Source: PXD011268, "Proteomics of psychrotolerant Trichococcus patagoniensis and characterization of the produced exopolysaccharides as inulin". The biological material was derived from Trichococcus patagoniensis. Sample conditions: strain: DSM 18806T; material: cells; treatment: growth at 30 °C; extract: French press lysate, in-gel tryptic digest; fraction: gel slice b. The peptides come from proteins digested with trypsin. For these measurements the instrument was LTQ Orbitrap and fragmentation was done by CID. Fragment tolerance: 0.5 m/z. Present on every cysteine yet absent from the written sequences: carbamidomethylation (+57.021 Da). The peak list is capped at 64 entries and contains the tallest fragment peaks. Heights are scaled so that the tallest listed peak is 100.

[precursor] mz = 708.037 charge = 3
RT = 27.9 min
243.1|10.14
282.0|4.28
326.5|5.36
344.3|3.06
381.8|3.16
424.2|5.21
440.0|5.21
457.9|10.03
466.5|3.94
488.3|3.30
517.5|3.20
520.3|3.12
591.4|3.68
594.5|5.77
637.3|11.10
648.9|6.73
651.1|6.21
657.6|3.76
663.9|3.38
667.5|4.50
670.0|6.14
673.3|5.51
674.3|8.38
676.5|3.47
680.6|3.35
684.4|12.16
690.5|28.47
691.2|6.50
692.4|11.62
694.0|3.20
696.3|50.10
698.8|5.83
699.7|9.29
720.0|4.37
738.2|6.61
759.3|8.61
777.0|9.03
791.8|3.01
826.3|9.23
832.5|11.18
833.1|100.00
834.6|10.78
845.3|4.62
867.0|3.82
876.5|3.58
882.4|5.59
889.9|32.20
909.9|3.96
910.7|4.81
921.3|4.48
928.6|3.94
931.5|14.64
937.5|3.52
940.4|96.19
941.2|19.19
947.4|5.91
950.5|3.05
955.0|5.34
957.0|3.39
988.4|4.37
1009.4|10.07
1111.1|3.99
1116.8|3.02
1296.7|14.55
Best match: NQTNPTVAPYAGKYEVTLR - probable, 90%
Mods: none | Chemical formula: C94H148N26O30 | Intensity explained: 47% | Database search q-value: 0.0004 | Protein: Putative competence-damage inducible protein (cinA, A0A2T5ILK9) | Position in protein: 203-221 | Species: Trichococcus patagoniensis
Identified fragments:
y_15^2	833.1
y_17^2	940.4
y_16^2	889.9
y_17-H2O^2	931.5
y_11	1296.7
y_12^2	684.4
b_2	243.1
b_4	457.9
b_8	826.3
y_11^2	648.9
b_7-NH3	738.2
y_4	488.3